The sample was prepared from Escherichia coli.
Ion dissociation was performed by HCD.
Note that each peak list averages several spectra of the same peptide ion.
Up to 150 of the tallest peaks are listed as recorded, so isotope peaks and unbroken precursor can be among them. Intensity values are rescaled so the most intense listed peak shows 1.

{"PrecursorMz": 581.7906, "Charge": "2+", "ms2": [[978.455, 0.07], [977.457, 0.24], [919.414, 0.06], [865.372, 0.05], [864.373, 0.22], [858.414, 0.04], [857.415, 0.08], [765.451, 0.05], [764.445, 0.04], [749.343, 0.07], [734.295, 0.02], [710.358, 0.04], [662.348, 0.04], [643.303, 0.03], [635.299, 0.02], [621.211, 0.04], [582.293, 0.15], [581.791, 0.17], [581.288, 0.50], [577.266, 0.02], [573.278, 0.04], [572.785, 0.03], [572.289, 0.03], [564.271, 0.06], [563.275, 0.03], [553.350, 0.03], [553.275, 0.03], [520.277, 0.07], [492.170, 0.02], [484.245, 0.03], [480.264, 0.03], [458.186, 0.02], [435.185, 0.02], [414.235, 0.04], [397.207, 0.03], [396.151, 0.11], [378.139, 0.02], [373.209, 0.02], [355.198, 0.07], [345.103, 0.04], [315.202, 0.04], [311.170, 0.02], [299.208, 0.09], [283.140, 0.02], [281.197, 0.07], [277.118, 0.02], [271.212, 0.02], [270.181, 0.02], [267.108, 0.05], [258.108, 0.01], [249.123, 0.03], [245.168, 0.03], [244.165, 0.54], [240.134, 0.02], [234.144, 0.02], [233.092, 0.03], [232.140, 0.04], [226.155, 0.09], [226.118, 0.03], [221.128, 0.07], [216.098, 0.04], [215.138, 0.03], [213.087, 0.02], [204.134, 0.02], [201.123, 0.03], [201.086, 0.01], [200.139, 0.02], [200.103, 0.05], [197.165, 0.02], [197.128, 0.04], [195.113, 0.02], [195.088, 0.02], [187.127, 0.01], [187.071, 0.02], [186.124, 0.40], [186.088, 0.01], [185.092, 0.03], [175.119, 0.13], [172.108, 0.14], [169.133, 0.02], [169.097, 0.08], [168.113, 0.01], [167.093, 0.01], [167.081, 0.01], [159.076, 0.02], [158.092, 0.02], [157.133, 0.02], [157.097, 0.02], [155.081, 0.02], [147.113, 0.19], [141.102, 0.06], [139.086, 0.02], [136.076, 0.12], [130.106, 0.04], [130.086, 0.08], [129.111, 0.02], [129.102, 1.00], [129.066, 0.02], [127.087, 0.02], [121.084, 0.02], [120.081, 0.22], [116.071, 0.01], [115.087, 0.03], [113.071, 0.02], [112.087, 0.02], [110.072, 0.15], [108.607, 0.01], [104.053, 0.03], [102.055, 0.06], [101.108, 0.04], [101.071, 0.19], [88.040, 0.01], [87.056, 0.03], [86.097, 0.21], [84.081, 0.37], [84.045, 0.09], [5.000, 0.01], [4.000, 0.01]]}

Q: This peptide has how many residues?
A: 10 residues.

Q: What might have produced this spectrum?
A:
- GKIDNDFEPK (confident, 99%)

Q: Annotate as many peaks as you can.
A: 84.045 (imm. E-H2O), 84.081 (imm. K-NH3), 86.097 (imm. L/I), 87.056 (imm. N), 88.040 (imm. D), 101.108 (imm. K), 102.055 (imm. E), 120.081 (imm. F), 121.084 (imm. F iso1), 129.102 (y_1-H2O), 130.086 (y_1-NH3), 130.106 (y_1-H2O iso1), 147.113 (y_1), 168.113 (b_2-H2O), 169.097 (b_2-NH3), 186.124 (b_2), 187.127 (b_2 iso1), 226.155 (y_2-H2O), 244.165 (y_2), 245.168 (y_2 iso1), 249.123 (internal-FE-CO), 271.212 (a_3), 277.118 (internal-FE), 281.197 (b_3-H2O), 299.208 (b_3), 345.103 (internal-DND), 355.198 (y_3-H2O), 373.209 (y_3), 397.207 (b_4-NH3), 414.235 (b_4), 458.186 (internal-IDND), 492.170 (internal-DNDF), 520.277 (y_4), 553.275 (y_9²⁺), 572.785 (p-H2O²⁺), 573.278 (p-NH3²⁺), 581.791 (p²⁺), 582.293 (p²⁺ iso1), 635.299 (y_5), 643.303 (b_6), 749.343 (y_6), 864.373 (y_7), 865.372 (y_7 iso1), 919.414 (b_8), 977.457 (y_8), 978.455 (y_8 iso1)

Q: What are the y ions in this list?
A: y1, y2, y3, y4, y5, y6, y7, y8 and y9.